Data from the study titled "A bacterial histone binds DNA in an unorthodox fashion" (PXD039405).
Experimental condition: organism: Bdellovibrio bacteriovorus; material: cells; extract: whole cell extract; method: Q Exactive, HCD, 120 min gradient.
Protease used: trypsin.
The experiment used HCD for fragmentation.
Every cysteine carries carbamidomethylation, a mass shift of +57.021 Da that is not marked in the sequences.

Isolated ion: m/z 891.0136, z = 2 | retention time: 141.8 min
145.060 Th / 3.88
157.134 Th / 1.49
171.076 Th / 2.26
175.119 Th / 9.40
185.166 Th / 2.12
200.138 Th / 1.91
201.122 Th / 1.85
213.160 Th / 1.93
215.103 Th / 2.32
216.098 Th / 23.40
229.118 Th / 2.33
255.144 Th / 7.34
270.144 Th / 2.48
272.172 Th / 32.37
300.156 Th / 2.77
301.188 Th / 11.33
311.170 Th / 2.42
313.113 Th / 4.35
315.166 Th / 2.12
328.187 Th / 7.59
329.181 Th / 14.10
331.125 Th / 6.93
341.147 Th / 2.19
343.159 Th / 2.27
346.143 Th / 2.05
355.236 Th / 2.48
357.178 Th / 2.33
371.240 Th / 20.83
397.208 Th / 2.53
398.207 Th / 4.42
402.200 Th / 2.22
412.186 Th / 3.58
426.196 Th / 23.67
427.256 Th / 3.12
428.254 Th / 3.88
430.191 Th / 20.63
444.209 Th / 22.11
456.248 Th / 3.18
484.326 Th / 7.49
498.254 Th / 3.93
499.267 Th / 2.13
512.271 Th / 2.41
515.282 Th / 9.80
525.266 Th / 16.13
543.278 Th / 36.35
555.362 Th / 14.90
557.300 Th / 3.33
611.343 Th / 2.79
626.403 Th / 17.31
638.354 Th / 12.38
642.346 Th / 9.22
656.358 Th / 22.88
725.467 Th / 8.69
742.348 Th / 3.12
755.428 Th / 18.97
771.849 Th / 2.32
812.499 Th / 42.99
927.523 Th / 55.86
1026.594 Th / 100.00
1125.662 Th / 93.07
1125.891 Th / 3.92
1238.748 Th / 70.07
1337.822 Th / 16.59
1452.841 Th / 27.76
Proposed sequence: SGAIDVLVVDSVAALVPR
Match probability: 0.99
PTMs: none | Theoretical neutral mass: 1780.0094 Da | Cleavages seen: 16 of 17 | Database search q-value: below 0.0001 | From protein: Protein RecA (recA, P62212) | Protein positions: 145-162 | Taxon: Bdellovibrio bacteriovorus
Labelled peaks: 145.06 b2, 175.12 y1, 185.17 internal VL-CO, 201.12 internal ID-CO, 213.16 internal VL, 215.10 internal DV, 216.10 b3, 229.12 internal ID, 255.14 y2-NH3, 272.17 y2, 300.16 internal AID, 301.19 a4, 311.17 b4-H2O, 328.19 internal IDV, 329.18 b4, 355.24 internal VAAL, 357.18 internal GAID, 371.24 y3, 426.20 b5-H2O, 427.26 internal DVLV, 444.21 b5, 484.33 y4, 515.28 a6, 525.27 b6-H2O, 543.28 b6, 555.36 y5, 626.40 y6, 638.35 b7-H2O, 656.36 b7, 725.47 y7, 755.43 b8, 812.50 y8, 927.52 y9, 1026.59 y10, 1125.66 y11, 1238.75 y12, 1337.82 y13, 1452.84 y14